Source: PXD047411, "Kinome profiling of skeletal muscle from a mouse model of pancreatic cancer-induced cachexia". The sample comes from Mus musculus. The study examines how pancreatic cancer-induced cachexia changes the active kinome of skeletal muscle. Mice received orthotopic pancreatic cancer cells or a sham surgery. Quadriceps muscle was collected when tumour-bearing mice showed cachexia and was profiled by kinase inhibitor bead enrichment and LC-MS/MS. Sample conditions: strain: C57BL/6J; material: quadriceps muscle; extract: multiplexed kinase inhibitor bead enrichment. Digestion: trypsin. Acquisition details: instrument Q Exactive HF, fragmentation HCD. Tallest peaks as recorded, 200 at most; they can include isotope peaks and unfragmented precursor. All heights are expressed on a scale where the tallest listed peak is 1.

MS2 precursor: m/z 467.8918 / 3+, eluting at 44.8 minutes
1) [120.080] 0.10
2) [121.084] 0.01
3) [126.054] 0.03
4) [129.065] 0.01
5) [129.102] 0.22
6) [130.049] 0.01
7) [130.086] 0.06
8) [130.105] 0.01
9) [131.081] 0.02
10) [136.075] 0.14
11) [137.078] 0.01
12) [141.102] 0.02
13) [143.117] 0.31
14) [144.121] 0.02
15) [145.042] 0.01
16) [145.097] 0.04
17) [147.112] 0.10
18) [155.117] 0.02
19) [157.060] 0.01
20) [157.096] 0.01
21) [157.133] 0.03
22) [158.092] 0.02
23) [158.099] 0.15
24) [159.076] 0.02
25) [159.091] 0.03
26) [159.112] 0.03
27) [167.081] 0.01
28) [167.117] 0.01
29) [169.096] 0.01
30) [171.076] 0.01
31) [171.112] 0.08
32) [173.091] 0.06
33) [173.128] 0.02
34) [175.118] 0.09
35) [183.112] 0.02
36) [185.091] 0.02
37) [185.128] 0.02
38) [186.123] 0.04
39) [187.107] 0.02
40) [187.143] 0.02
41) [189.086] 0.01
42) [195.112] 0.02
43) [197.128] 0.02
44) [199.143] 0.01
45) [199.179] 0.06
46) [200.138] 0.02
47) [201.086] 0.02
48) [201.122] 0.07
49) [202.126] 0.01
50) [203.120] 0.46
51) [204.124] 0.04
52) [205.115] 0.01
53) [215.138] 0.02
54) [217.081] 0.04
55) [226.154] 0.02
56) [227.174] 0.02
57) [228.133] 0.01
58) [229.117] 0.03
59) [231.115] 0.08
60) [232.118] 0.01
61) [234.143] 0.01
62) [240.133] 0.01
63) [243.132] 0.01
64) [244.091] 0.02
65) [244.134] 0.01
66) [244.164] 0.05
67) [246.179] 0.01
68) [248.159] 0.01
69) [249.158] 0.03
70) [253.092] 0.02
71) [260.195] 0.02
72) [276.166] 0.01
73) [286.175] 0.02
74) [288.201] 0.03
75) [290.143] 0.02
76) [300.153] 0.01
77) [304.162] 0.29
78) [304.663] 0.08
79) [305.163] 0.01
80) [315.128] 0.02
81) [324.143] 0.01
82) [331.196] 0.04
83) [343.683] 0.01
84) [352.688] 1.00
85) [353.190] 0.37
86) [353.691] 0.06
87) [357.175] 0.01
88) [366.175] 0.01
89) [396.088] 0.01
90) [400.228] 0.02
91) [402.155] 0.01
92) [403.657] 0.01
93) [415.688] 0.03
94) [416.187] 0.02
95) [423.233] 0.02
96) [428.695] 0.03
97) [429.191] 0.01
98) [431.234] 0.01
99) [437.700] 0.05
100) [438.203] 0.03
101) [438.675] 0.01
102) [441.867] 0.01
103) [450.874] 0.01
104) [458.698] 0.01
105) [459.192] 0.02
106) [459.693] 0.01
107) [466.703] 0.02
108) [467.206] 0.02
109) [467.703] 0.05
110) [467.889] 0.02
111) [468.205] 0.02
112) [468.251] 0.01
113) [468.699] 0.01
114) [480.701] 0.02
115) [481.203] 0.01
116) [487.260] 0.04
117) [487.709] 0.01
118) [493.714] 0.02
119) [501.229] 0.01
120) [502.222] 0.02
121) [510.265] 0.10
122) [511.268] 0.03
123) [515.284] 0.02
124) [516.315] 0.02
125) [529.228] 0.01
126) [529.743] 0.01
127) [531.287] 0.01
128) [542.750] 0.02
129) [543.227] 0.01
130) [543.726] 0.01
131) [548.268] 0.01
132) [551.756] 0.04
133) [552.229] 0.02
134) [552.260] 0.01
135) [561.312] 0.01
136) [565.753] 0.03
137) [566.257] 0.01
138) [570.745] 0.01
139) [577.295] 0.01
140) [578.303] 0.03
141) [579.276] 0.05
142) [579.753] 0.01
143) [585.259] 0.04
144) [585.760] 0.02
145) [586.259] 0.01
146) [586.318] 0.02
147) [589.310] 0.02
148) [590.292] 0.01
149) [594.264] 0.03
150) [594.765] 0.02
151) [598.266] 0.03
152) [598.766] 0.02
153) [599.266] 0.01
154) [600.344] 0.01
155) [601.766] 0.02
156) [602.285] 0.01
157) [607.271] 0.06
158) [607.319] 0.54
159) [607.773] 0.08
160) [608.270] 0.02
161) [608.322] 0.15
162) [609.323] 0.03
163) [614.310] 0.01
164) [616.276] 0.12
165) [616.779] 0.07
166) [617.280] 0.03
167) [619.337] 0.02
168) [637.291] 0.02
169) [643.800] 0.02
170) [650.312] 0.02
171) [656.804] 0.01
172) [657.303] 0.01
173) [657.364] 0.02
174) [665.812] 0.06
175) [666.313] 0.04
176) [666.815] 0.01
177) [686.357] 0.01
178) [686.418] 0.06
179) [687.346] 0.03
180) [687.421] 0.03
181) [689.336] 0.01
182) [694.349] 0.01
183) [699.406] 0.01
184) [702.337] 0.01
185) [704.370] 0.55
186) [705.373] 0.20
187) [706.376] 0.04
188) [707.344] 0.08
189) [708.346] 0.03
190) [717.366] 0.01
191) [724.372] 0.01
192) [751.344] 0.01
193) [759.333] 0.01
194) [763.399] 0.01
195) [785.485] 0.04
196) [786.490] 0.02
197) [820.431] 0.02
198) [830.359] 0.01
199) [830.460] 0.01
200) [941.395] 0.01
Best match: AVEVEAPPEPTPK plus a potassium ion in place of a proton (+37.956 Da), site not determined
Assignment confidence: 0.40
Measured neutral mass: 1400.654 Da
Fragment assignments:
y1	147.112
y2	244.164
y8²⁺	437.700
y9²⁺	502.222
y10²⁺	551.756
y11²⁺	616.276
y12²⁺	665.812
b2	171.112
b3	300.153
y1-H2O	129.102
y1-NH3	130.086
y2-H2O	226.154
y8-H2O²⁺	428.695
y8-NH3²⁺	429.191
y9-NH3²⁺	493.714
y10-H2O²⁺	542.750
y11-H2O²⁺	607.271
y11-NH3²⁺	607.773
y12-H2O²⁺	656.804
a2	143.117
prec³⁺	467.889
y1-H2O M+1	130.105
a2 M+1	144.121
y8²⁺ M+1	438.203
y10²⁺ M+1	552.260
y11-NH3²⁺ M+1	608.270
y11²⁺ M+1	616.779
y11²⁺ M+2	617.280
y12-H2O²⁺ M+1	657.303
y12²⁺ M+1	666.313
y12²⁺ M+2	666.815